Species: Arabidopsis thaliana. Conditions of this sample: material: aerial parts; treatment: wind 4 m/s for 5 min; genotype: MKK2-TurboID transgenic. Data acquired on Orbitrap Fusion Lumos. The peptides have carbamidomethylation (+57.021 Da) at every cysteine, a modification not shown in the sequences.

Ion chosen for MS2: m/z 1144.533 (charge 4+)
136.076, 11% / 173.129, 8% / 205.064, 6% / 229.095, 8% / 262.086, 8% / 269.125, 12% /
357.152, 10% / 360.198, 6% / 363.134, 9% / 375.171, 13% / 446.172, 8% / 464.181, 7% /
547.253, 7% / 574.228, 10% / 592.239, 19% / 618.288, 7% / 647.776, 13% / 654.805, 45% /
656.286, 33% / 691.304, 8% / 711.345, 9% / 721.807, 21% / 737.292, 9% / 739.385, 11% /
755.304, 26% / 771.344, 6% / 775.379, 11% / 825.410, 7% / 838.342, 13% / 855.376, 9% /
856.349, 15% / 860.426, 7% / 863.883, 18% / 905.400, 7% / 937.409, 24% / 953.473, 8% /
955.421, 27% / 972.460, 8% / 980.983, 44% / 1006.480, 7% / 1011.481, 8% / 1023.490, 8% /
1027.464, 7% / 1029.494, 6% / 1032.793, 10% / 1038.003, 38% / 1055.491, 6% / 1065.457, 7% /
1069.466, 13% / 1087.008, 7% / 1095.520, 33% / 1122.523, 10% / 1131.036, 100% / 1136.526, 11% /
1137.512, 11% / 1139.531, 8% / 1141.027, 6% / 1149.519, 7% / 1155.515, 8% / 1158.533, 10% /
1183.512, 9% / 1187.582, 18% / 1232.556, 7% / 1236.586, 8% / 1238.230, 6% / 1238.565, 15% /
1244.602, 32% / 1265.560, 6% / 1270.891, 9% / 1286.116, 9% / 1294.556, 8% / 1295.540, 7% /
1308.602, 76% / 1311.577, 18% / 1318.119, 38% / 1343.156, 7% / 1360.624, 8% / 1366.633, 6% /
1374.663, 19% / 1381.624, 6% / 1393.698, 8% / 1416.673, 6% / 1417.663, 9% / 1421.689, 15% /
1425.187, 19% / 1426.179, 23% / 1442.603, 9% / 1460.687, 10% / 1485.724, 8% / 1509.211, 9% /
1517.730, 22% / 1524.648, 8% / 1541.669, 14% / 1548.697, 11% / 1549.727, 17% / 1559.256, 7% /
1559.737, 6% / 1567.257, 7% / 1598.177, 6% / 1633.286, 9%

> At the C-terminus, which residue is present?
That is arginine (R).

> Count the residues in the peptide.
Length: 41 residues.

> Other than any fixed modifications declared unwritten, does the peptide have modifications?
Yes, the peptide has oxidation on M1 and oxidation on M19.

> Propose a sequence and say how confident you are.
1. M(+15.99)GGTTQYTVNNQMVNATLM(+15.99)NIADNPTNVQLPGMYNKEENAR (almost certain)

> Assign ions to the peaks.
ion	m/z
imm. Y	136.076
b2	205.064
int NN	229.095
b3	262.086
int NNQ	357.152
y3	360.198
b4	363.134
int LM(+15.99)N	375.171
b5-H2O	446.172
b5	464.181
b6-H2O	574.228
b6	592.239
y5	618.288
y11^2	654.805
b7-CH4SO	691.304
y12^2	711.345
b7-H2O	737.292
b7	755.304
y13^2	775.379
b8-H2O	838.342
b8	856.349
y7	860.426
b9-H2O	937.409
b9	955.421
y17-NH3^2	972.460
y17^2	980.983
y8	1023.490
y18-NH3^2	1029.494
y18^2	1038.003
b10	1069.466
y19-NH3^2	1087.008
y19^2	1095.520
y20-NH3^2	1122.523
y20^2	1131.036
y9-H2O	1136.526
y9-NH3	1137.512
a11	1155.515
b11	1183.512
y21^2	1187.582
y22^2	1244.602
y23-CH4SO^2	1286.116
b12-NH3	1294.556
b12-NH3 13C	1295.540
y11	1308.602
b12	1311.577
y23^2	1318.119
y24^2	1374.663
y25-NH3^2	1416.673
y12	1421.689
y25^2	1425.187
b13	1442.603
y26^2	1460.687
y27-CH4SO^2	1485.724
y27-NH3^2	1509.211
y27^2	1517.730
b14-NH3	1524.648
b14	1541.669
y13	1549.727
y28^2	1567.257